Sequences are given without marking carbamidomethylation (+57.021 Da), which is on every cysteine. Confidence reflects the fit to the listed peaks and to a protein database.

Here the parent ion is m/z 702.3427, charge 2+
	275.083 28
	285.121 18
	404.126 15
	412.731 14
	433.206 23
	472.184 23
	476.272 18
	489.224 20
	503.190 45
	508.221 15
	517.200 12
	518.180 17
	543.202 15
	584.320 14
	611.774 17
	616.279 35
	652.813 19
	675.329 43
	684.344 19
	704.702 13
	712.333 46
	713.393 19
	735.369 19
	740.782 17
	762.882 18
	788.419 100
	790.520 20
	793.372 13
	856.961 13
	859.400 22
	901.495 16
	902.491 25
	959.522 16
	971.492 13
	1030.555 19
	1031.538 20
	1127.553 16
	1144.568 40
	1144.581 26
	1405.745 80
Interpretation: VCNEIIELDNGK
Certainty: 0.99
Mods: only the fixed ones | Formula: C58H98N16O22S | Error: -3.8 ppm | Bond coverage: 7 of 11 | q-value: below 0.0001
Ions assigned: y4 at 433.206, y6 at 675.329, y7 at 788.419, y8 at 901.495, y9 at 1030.555, y10 at 1144.581, y11++ at 652.813, b4 at 503.190, b5 at 616.279, b8 at 971.492, y10-NH3 at 1127.553, b6-NH3 at 712.333, CN internal at 275.083, CNE internal at 404.126

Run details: The sample originates from Flavobacterium johnsoniae. Recorded for this sample: medium: CYE medium. Enzyme: trypsin. Acquisition instrument: timsTOF Pro.